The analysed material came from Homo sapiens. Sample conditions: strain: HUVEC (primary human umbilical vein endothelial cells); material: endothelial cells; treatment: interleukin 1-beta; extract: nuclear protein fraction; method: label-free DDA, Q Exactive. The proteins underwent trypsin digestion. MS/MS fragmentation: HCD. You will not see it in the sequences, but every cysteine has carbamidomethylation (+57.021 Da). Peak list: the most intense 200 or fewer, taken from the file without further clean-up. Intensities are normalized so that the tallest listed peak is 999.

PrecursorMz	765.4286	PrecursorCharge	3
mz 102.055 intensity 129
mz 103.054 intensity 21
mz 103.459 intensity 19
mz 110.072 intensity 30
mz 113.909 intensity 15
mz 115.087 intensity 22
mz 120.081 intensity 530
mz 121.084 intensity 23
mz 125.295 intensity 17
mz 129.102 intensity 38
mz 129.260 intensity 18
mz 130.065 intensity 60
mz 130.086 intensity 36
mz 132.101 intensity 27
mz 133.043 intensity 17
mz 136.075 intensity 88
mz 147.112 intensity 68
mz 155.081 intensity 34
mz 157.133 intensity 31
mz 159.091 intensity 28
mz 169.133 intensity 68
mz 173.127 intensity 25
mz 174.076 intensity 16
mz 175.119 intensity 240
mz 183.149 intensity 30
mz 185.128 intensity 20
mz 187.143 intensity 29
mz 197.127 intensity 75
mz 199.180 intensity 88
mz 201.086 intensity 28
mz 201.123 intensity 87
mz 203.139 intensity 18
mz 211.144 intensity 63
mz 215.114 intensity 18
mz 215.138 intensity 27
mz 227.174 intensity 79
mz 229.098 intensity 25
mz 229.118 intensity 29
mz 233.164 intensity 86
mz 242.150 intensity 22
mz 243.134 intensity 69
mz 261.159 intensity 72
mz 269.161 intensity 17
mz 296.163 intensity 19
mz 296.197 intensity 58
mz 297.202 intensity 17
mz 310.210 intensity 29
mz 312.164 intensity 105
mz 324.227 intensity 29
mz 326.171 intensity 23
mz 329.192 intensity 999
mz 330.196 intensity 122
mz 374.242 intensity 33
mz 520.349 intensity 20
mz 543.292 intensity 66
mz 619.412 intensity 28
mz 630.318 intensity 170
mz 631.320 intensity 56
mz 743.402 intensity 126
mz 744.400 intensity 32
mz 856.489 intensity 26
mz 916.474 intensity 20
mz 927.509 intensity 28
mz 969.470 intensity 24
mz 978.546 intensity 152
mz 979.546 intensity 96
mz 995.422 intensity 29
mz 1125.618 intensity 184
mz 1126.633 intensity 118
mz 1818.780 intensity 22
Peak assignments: 175.119 (y1 +R) | 329.192 (y3 +PG) | 543.292 (y5 +VD) | 630.318 (y6 +S) | 743.402 (y7 +L) | 856.489 (y8 +L) | 211.144 (b2 +LP) | 324.227 (b3 +L) | 520.349 (b5 +PV) | 619.412 (b6 +V) | 978.546 (b9 +TEE) | 1125.618 (b10 +F) | 215.114 (y2-17) | 312.164 (y3-17) | 183.149 (a2) | 155.081 (PG internal) | 157.133 (AL-28 internal) | 169.133 (PV-28 internal) | 173.127 (VT-28 internal) | 185.128 (AL internal) | 197.127 (PV internal) | 199.180 (LL-28 internal) | 201.086 (EA internal) | 201.123 (VT internal) | 215.138 (IE-28 internal) | 227.174 (LL internal) | 233.164 (FI-28 internal) | 243.134 (IE internal) | 261.159 (FI internal) | 296.197 (PVV internal) | 310.210 (LPV internal) | 102.055 (immonium E) | 120.081 (immonium F) | 121.084 (immonium F M+1) | 297.202 (PVV internal M+1) | 330.196 (y3 M+1) | 631.320 (y6 M+1) | 744.400 (y7 M+1) | 979.546 (b9 M+1)
Best match: LPLPVVTEEFIEALLSVDPGR, probability 0.99
PTMs: none | Formula: C106H172N24O32 | Error: +3.1 ppm | Intensity explained: 81% | Observed mass: 2293.264 Da | Order not fixed by the main ion series: L1-P2, P4-V5, T7-E9, I11-A13, V17-D18, P19-G20